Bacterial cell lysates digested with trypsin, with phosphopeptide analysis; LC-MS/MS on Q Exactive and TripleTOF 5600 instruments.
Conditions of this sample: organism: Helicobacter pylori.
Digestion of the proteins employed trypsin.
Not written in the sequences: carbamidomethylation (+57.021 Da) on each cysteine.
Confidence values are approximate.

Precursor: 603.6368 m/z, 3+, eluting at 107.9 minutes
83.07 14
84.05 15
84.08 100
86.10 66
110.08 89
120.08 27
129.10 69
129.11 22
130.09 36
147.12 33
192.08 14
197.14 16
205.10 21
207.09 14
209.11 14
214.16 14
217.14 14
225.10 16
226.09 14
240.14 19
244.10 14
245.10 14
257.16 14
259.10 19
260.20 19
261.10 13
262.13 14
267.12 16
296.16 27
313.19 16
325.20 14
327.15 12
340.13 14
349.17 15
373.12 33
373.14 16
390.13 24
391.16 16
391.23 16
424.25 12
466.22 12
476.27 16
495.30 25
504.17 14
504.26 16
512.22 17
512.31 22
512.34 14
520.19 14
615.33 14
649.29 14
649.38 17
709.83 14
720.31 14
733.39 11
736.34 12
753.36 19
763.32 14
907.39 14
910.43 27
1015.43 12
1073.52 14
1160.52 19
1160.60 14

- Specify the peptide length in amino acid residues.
  A total of 15 residues.

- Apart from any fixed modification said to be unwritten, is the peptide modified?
  No modification to report.

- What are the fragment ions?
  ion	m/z
y2 +IK	260.20
y7	910.43
y8 +Y	1073.52
y9 +S	1160.52
y10^2+ +H	649.29
b2 +KQ	257.16
b5 +IAA	512.31
b6 +H	649.38
b10	1160.60
b12^2+ +EE	709.83
y1-H2O	129.10
b2-NH3	240.14
b4-NH3	424.25
b5-NH3	495.30

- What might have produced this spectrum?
  KQIAAHSYFNEEMIK (confidence 99%)

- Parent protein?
  Oxygen-insensitive NADPH nitroreductase (rdxA, O25608, Helicobacter pylori), residues 64 to 78.

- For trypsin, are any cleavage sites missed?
  Yes; the enzyme missed 1, after K1.

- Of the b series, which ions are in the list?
  b2, b5, b6, b10 and b12.